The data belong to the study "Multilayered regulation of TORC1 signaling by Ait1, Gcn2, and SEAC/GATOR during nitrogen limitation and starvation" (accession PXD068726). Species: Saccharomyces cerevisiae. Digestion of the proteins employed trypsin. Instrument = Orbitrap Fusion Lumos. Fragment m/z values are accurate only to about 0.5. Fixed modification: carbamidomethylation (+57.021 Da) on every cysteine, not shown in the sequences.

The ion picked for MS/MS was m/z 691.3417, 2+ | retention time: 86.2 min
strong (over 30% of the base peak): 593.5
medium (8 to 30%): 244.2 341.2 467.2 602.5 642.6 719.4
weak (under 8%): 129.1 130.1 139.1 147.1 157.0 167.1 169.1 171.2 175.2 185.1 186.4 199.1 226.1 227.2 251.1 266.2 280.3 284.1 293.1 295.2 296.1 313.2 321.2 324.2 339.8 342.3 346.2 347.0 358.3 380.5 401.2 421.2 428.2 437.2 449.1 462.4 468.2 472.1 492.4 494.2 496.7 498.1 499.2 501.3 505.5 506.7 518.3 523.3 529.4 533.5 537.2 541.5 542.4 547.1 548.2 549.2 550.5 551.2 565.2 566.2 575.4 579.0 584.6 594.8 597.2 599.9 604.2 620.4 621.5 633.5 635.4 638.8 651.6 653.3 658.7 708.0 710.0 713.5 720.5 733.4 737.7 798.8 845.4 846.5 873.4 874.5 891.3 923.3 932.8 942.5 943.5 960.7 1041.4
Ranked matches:
1) IARPLS[Phospho]VPGS[Phospho]PK (99%)
Modifications: phosphorylation on S6 and phosphorylation on S10
Formula: C55H98N16O21P2
Theoretical neutral mass: 1380.6568 Da
Share of listed intensity explained: 31%
Bonds covered: 6 of 11
Species: Saccharomyces cerevisiae
Neutral mass: 1380.669 Da
Residues whose order the peaks leave open: I1-A2, P4-L5, S6-V7, P8-S10
Assigned peaks: 129.1 (y1-H2O), 147.1 (y1), 157.0 (a2), 167.1 (b2-H2O), 185.1 (b2), 226.1 (y2-H2O), 244.2 (y2), 341.2 (b3), 467.2 (y5-H3PO4), 523.3 (a5), 551.2 (b5), 565.2 (y5), 566.2 (y6-H3PO4), 620.4 (b6-H3PO4), 621.5 (b6-H3PO4 isotope), 642.6 (parent-H3PO4++), 719.4 (b7-H3PO4), 720.5 (b7-H3PO4 isotope), 873.4 (b9-H3PO4), 874.5 (b9-H3PO4 isotope)